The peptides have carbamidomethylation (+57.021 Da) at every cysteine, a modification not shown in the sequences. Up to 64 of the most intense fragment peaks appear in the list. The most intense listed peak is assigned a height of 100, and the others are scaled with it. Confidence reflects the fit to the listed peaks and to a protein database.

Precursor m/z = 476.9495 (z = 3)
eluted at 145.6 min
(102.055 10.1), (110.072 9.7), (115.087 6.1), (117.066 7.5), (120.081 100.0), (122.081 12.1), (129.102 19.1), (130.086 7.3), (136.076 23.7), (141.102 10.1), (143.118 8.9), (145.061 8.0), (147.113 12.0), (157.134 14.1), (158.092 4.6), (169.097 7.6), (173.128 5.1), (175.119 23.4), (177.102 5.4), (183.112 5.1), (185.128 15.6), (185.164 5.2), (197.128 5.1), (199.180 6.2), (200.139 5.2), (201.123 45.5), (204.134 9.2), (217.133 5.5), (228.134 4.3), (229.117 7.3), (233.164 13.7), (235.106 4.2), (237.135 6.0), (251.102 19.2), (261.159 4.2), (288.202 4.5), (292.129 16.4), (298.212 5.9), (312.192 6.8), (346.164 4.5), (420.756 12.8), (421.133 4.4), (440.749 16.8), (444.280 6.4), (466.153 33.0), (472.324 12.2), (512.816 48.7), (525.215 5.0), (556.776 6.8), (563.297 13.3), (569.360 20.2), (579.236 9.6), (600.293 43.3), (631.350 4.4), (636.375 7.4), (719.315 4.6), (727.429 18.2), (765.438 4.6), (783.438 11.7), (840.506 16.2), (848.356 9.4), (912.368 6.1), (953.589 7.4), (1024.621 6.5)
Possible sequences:
1) SGFIALIGRPNVGK [almost certain, 99%]
Modified residues: none
Molecular formula: C65H109N19O17
Calculated mass: 1427.8249 Da
Precursor mass error: +1.2 ppm
Matched intensity: 36%
Backbone bonds with an ion: 7 of 13
Precursor neutral mass: 1427.827 Da
Order not fixed by the main ion series: S1-G2, I7-V12
Peak annotations:
(102.055 10.1) (?), (110.072 9.7) (?), (115.087 6.1) (?), (117.066 7.5) (a2), (120.081 100.0) (imm F), (122.081 12.1) (?), (129.102 19.1) (y1-H2O), (130.086 7.3) (y1-NH3), (136.076 23.7) (?), (141.102 10.1) (?), (143.118 8.9) (?), (145.061 8.0) (b2), (147.113 12.0) (y1), (157.134 14.1) (?), (158.092 4.6) (?), (169.097 7.6) (?), (173.128 5.1) (?), (175.119 23.4) (?), (177.102 5.4) (?), (183.112 5.1) (?), (185.128 15.6) (?), (185.164 5.2) (?), (197.128 5.1) (?), (199.180 6.2) (?), (200.139 5.2) (?), (201.123 45.5) (?), (204.134 9.2) (y2), (217.133 5.5) (?), (228.134 4.3) (?), (229.117 7.3) (?), (233.164 13.7) (?), (235.106 4.2) (?), (237.135 6.0) (?), (251.102 19.2) (?), (261.159 4.2) (?), (288.202 4.5) (?), (292.129 16.4) (b3), (298.212 5.9) (int IAL), (312.192 6.8) (?), (346.164 4.5) (?), (420.756 12.8) (y8^2), (421.133 4.4) (?), (440.749 16.8) (?), (444.280 6.4) (?), (466.153 33.0) (?), (472.324 12.2) (?), (512.816 48.7) (y10^2), (525.215 5.0) (?), (556.776 6.8) (?), (563.297 13.3) (?), (569.360 20.2) (y11^2), (579.236 9.6) (?), (600.293 43.3) (?), (631.350 4.4) (?), (636.375 7.4) (?), (719.315 4.6) (?), (727.429 18.2) (?), (765.438 4.6) (?), (783.438 11.7) (?), (840.506 16.2) (y8), (848.356 9.4) (?), (912.368 6.1) (?), (953.589 7.4) (y9), (1024.621 6.5) (y10)

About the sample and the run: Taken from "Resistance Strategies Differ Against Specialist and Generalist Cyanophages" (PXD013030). Enzymatic digestion was performed using trypsin. The instrument was Q Exactive, and the fragmentation method was HCD.